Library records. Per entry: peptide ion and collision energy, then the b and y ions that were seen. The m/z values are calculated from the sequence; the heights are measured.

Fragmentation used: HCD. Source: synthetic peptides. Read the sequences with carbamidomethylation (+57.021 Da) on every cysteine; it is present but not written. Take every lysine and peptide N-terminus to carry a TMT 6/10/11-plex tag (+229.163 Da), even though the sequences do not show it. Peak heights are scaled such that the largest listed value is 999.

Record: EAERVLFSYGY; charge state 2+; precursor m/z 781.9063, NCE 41
(182.08,718) = y1
(239.10,593) = y2
(359.21,718) = b1
(402.17,219) = y3
(407.73,187) = b5++
(430.25,593) = b2
(464.28,312) = b6++
(489.20,62) = y4
(537.81,281) = b7++
(559.29,999) = b3
(581.33,406) = b8++
(662.86,125) = b9++
(691.37,187) = b10++
(715.39,219) = b4
(814.46,94) = b5
(927.55,156) = b6
(1004.52,500) = y8
(1074.61,94) = b7
(1161.65,156) = b8
(1204.60,624) = y10

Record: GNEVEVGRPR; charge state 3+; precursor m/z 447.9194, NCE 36
(136.59,10) = y2++
(175.12,360) = y1
(272.17,230) = y2
(287.19,30) = b1
(292.68,390) = y5++
(401.23,300) = b2
(406.74,190) = y7++
(471.26,30) = y8++
(485.29,140) = y4
(528.28,40) = y9++
(530.28,999) = b3
(535.79,60) = b8++
(584.32,50) = b9++
(584.36,80) = y5
(629.35,260) = b4
(713.41,130) = y6
(758.39,290) = b5
(812.47,30) = y7
(914.48,30) = b7

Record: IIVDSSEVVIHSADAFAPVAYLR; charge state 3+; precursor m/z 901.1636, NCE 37
(175.12,150) = y1
(288.20,30) = y2
(343.25,200) = b1
(451.27,30) = y3
(456.34,200) = b2
(522.30,50) = y4
(555.41,160) = b3
(621.37,10) = y5
(670.43,340) = b4
(709.36,160) = y13++
(711.41,100) = b11++
(718.42,300) = y6
(754.93,100) = b12++
(757.47,170) = b5
(765.91,20) = y14++
(789.46,210) = y7
(790.45,100) = b13++
(844.50,160) = b6
(847.96,160) = b14++
(883.48,100) = b15++
(936.53,220) = y8
(957.01,50) = b16++
(973.54,999) = b7
(992.53,70) = b17++
(1007.57,519) = y9
(1072.61,769) = b8
(1122.59,270) = y10
(1123.58,160) = y21++
(1171.68,579) = b9
(1193.63,360) = y11
(1280.66,749) = y12
(1284.76,230) = b10
(1417.72,400) = y13
(1530.81,120) = y14
(1629.87,30) = y15

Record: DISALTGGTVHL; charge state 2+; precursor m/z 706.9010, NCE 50
(269.16,529) = y2
(345.20,959) = b1
(458.28,350) = b2
(545.31,699) = b3
(616.35,999) = b4
(729.43,390) = b5
(830.48,90) = b6
(887.50,90) = b7
(944.53,130) = b8

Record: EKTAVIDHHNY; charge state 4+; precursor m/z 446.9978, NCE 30
(182.08,138) = y1
(285.62,34) = y4++
(358.74,69) = b2++
(409.26,138) = b3++
(433.18,103) = y3
(444.78,999) = b4++
(494.32,861) = b5++
(497.29,103) = b9+++
(535.30,207) = b10+++
(550.86,69) = b6++
(570.24,69) = y4
(608.37,413) = b7++
(676.90,241) = b8++
(685.27,103) = y5
(798.35,69) = y6

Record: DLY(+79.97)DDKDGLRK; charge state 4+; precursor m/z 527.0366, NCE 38
(266.69,20) = y2++
(323.23,20) = y3++
(345.20,60) = b1
(351.74,999) = y4++
(376.28,110) = y1
(392.26,240) = y6+++
(409.26,40) = y5++
(430.60,160) = y7+++
(458.28,60) = b2
(577.29,20) = b10+++
(587.65,50) = y10+++
(644.81,30) = b6++
(701.31,20) = b3
(702.33,360) = b7++
(730.84,40) = b8++
(787.38,10) = b9++
(816.34,60) = b4
(931.36,70) = b5

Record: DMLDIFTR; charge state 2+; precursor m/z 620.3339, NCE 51
(175.12,509) = y1
(276.17,100) = y2
(345.20,609) = b1
(423.24,60) = y3
(448.24,180) = y7++
(476.24,400) = b2
(536.32,240) = y4
(589.32,190) = b3
(651.35,20) = y5
(704.35,999) = b4
(764.43,10) = y6
(817.43,20) = b5
(895.47,30) = y7

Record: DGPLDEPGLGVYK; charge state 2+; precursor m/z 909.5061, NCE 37
(345.20,599) = b1
(376.28,450) = y1
(402.22,270) = b2
(481.80,10) = y7++
(499.27,100) = b3
(539.34,470) = y2
(612.36,150) = b4
(638.41,100) = y3
(695.43,270) = y4
(727.38,999) = b5
(808.51,80) = y5
(856.42,310) = b6
(865.53,80) = y6
(953.48,20) = b7
(962.59,450) = y7
(1010.50,80) = b8
(1091.63,120) = y8
(1123.58,50) = b9
(1180.60,80) = b10
(1206.66,40) = y9
(1279.67,40) = b11
(1319.74,10) = y10
(1416.79,10) = y11
(1442.74,20) = b12
(1473.82,50) = y12

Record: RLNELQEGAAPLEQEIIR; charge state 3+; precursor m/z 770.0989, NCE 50
(175.12,999) = y1
(193.64,170) = b1++
(250.18,23) = b2++
(288.20,193) = y2
(307.20,272) = b3++
(371.72,965) = b4++
(386.27,261) = b1
(401.29,307) = y3
(428.27,272) = b5++
(492.30,522) = b6++
(499.36,125) = b2
(530.33,102) = y4
(534.81,45) = y9++
(556.82,238) = b7++
(585.33,465) = b8++
(613.40,216) = b3
(620.85,182) = b9++
(656.36,68) = b10++
(658.39,318) = y5
(742.44,659) = b4
(787.43,261) = y6
(855.52,284) = b5
(900.51,272) = y7
(983.58,114) = b6
(997.57,272) = y8
(1067.59,45) = b17++
(1068.60,68) = y9
(1112.63,79) = b7
(1139.64,23) = y10
(1169.65,91) = b8
(1196.66,68) = y11
(1240.68,34) = b9
(1311.72,34) = b10

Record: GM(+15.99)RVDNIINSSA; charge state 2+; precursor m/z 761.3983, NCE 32
(177.09,220) = y2
(264.12,170) = y3
(287.19,30) = b1
(378.16,220) = y4
(459.74,240) = b6++
(491.25,100) = y5
(516.28,460) = b7++
(572.82,669) = b8++
(590.33,50) = b3
(629.84,999) = b9++
(673.36,689) = b10++
(716.87,609) = b11++
(718.37,110) = y7
(804.42,230) = b5
(918.47,70) = b6
(1031.55,110) = b7
(1144.63,190) = b8
(1258.68,40) = b9
(1345.71,30) = b10